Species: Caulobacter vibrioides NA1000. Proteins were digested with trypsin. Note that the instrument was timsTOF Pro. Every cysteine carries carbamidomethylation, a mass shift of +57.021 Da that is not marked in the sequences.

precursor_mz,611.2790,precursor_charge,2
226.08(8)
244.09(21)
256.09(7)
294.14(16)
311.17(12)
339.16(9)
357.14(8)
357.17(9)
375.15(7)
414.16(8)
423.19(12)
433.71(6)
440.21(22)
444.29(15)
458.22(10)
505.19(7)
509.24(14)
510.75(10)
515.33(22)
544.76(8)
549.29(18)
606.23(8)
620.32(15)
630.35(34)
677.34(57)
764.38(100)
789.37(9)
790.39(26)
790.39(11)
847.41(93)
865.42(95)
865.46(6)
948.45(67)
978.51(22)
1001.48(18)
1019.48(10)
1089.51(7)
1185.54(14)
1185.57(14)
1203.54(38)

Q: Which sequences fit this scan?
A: DSATGCDAGIVR (prob. 99%)

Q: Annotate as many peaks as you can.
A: int DAG 244.09; b3-H2O 256.09; b4-H2O 357.14; b4 375.15; b5-H2O 414.16; y4 444.29; y5 515.33; y11-H2O++ 544.76; y6 630.35; y7 790.39; y8 847.41; y9 948.45; y10-H2O 1001.48; y10 1019.48; y11-NH3 1089.51

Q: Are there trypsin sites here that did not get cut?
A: Missed sites: 0.

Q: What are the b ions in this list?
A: b4.